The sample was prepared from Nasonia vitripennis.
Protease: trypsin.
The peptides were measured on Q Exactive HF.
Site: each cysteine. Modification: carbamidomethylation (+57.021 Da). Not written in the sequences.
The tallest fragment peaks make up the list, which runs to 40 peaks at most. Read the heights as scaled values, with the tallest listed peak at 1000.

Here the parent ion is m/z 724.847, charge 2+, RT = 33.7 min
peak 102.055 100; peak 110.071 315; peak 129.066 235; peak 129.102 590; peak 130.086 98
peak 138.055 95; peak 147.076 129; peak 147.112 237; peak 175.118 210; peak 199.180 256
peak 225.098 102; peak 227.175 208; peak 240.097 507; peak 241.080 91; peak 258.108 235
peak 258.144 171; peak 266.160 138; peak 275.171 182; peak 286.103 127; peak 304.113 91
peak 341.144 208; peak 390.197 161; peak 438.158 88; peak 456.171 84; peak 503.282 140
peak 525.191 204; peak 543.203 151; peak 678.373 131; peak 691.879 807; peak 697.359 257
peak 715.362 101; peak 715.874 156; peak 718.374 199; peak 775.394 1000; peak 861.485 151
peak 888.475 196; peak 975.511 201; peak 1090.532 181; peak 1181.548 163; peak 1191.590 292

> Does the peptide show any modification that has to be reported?
Modifications to report: none.

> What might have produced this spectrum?
EQTDSIGSQLDQK
Probability: 0.99
Other contenders: -

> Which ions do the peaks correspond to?
ion	m/z
y1	147.112
y2	275.171
y3	390.197
y4	503.282
y6	718.374
y7	775.394
y8	888.475
y9	975.511
y10	1090.532
y11	1191.590
b2	258.108
y1-H2O	129.102
y1-NH3	130.086
y2-NH3	258.144
b2-H2O	240.097
b2-NH3	241.080
b3-H2O	341.144
b4-H2O	456.171
b5-H2O	543.203
a1	102.055
int(TDS-H2O)	286.103
int(TDS)	304.113

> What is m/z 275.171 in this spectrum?
Peak m/z 275.171 -> y2: the last 2 residues (QK), charge 1+.

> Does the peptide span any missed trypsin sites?
The peptide contains none.

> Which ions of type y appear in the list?
y1, y2, y3, y4, y6, y7, y8, y9, y10 and y11.

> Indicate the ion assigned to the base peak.
At m/z 775.394: y7, corresponding to the last 7 residues (GSQLDQK), charge 1+.